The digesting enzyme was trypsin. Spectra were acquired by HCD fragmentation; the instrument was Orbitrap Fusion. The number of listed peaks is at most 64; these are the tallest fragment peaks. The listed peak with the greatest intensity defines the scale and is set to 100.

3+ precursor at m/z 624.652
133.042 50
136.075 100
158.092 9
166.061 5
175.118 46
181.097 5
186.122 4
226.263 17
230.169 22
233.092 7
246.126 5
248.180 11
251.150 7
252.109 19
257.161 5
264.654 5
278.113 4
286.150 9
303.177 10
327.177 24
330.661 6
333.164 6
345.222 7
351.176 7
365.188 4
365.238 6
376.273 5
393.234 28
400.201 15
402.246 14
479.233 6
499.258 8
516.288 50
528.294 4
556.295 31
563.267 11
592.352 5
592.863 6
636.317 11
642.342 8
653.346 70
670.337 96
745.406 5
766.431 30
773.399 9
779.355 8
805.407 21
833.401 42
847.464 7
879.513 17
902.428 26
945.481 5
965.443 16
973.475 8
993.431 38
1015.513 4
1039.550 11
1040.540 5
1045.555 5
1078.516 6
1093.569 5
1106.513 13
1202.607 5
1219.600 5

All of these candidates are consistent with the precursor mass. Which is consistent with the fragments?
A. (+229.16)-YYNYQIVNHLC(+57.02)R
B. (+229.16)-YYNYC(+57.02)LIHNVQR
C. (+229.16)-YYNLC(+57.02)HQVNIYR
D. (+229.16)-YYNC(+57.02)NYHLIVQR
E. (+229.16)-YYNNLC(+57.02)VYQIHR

B
Matched b and y ion counts: 7 for A, 17 for B, 5 for C, 7 for D and 5 for E.

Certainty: near certain
Peak identities: Y immonium 136.08, b_3 670.34, y_5 653.35, y_4 516.29, C(cam) immonium 133.04, y_1 175.12, b_4 833.40, b_5 993.43, b_2 556.30, y_6 766.43, b_1 393.23, y_5^2+ 327.18, whole tag 230.17, a_4 805.41, int HN 252.11, y_7 879.51, y_3 402.25, b_6 1106.51, y_8 1039.55, y_5-NH3 636.32, y_2 303.18, y_2-NH3 286.15, y_1-NH3 158.09, a_3 642.34, y_4-NH3 499.26, int IH 251.15, int HNV 351.18, a_1 365.24, a_6 1078.52, int HNVQ 479.23, b_7 1219.60, y_9 1202.61, int YN 278.11